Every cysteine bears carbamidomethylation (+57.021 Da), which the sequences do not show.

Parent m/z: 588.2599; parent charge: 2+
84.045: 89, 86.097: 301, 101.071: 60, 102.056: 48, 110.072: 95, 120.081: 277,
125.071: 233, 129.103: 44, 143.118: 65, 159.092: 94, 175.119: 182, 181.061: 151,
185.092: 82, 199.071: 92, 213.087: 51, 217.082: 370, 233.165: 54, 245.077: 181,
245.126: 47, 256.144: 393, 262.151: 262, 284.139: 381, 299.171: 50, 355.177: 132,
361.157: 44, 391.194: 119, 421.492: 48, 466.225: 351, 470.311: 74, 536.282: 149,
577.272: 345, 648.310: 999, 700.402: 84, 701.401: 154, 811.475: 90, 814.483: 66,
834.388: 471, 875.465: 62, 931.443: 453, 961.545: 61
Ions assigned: 175.119 is y1 +R | 262.151 is y2 +S | 391.194 is y3 +E | 577.272 is y4 +W | 648.310 is y5 +A | 834.388 is y6 +W | 931.443 is y7 +P | 466.225 is y7²⁺ | 245.077 is b2 +DE | 245.126 is y2-NH3 | 217.082 is a2 | 256.144 is int(PW-CO) | 284.139 is int(PW) | 355.177 is int(PWA) | 84.045 is E-H2O immonium | 102.056 is E immonium | 159.092 is W immonium
Interpretation: DEPWAWESR [0.99]
Molecular formula: C53H70N14O17
Calculated mass: 1174.5043 Da
Protein's organism: Drosophila melanogaster
Measured neutral mass: 1174.505 Da

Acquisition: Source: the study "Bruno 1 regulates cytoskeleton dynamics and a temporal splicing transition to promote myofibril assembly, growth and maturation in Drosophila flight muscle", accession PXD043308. Sample source (organism): Drosophila melanogaster. Recorded for this sample: material: flight muscle. enzyme=trypsin. Acquisition details: instrument Q Exactive HF, fragmentation HCD.